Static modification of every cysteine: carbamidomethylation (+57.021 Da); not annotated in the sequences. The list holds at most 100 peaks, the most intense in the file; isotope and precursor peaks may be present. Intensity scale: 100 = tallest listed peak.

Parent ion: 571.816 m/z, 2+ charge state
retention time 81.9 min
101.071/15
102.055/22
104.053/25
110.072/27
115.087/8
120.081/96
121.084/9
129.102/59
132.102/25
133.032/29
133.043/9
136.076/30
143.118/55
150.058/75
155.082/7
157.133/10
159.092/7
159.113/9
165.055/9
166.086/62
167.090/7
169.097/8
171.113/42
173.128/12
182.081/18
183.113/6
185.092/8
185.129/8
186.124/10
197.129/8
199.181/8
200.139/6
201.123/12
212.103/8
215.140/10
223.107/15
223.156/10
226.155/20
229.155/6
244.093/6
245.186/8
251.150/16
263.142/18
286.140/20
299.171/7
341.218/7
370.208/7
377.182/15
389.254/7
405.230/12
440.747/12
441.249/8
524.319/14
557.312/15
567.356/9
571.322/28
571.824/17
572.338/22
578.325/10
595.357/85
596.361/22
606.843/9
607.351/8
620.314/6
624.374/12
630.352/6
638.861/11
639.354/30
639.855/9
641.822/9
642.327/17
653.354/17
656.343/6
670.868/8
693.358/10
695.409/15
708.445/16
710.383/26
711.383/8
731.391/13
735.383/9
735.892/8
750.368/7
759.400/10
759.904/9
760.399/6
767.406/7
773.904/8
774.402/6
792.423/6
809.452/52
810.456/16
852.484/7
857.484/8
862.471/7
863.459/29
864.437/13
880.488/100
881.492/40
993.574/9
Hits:
  GLDPKIANAIM [0.99]
Formula: C50H87N13O15S
Theoretical neutral mass: 1141.6165 Da
Share of listed intensity explained: 39%
Bond coverage: 7 of 10
Residues the ladder does not order: G1-L2, P4-I6
Interpreted peaks:
mz,ion
150.058,y1
263.142,y2
857.484,y8
171.113,b2
286.140,b3
624.374,b6
695.409,b7
809.452,b8
405.230,b8^2+
880.488,b9
440.747,b9^2+
993.574,b10
792.423,b8-NH3
862.471,b9-H2O
863.459,b9-NH3
143.118,a2
299.171,int(IAN)
370.208,int(IANA)
524.319,int(PKIAN)
595.357,int(PKIANA)
104.053,M immonium
441.249,b9^2+ M+1
596.361,int(PKIANA) M+1
810.456,b8 M+1
881.492,b9 M+1

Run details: In terms of species, the sample is from Homo sapiens. The sample: material: prefrontal cortex, sarkosyl-insoluble filament extract; clinical group: FTLD-TDP type C; extract: sarkosyl-insoluble, chymotrypsin digest; fraction: 3. The digestion used chymotrypsin. The instrument in this experiment was Q Exactive Plus; ions were fragmented by HCD.